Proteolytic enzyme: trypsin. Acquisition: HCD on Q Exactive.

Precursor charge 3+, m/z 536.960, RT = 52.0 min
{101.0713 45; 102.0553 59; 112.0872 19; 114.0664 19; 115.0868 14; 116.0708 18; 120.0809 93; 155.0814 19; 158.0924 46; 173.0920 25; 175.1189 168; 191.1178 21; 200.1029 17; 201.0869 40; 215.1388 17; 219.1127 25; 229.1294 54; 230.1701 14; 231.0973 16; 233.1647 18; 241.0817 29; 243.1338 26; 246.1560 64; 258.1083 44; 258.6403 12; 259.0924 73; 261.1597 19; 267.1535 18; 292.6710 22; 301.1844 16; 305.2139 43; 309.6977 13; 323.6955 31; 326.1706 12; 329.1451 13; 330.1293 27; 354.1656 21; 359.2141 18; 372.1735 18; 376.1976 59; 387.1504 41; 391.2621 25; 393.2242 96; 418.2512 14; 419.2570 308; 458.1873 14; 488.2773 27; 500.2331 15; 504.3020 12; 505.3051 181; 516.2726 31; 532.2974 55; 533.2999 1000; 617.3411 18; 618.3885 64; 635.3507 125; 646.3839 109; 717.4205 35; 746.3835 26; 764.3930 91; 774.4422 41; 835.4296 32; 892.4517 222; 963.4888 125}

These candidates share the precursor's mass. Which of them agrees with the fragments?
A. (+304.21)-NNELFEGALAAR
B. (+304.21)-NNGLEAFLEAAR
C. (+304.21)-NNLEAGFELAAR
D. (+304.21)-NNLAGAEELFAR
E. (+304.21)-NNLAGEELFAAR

D: (+304.21)-NNLAGAEELFAR. Ion types: b and y; matched: 4 for A, 4 for B, 6 for C, 13 for D and 10 for E.

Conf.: high
Labelled peaks: 175.12 is y1+, 246.16 is y2+, 393.22 is y3+, 635.35 is y5+, 764.39 is y6+, 835.43 is y7+, 892.45 is y8+, 963.49 is y9+, 419.26 is b1+, 533.30 is b2+, 646.38 is b3+, 717.42 is b4+, 774.44 is b5+, 158.09 is y1-NH3+, 229.13 is y2-NH3+, 376.20 is y3-NH3+, 617.34 is y5-H2O+, 746.38 is y6-H2O+, 516.27 is b2-NH3+, 391.26 is a1+, 505.31 is a2+, 618.39 is a3+, 173.09 is int AE-CO, 191.12 is int FA-CO, 200.10 is int AGA, 201.09 is int AE, 215.14 is int EL-CO, 219.11 is int FA, 231.10 is int EE-CO, 233.16 is int LF-CO, 241.08 is int EE-H2O, 243.13 is int EL, 258.11 is int GAE, 259.09 is int EE, 261.16 is int LF, 329.15 is int AGAE, 330.13 is int AEE, 354.17 is int EEL-H2O, 372.17 is int EEL, 387.15 is int GAEE, 102.06 is immonium E, 112.09 is immonium R-NH3, 120.08 is immonium F, 305.21 is intact tag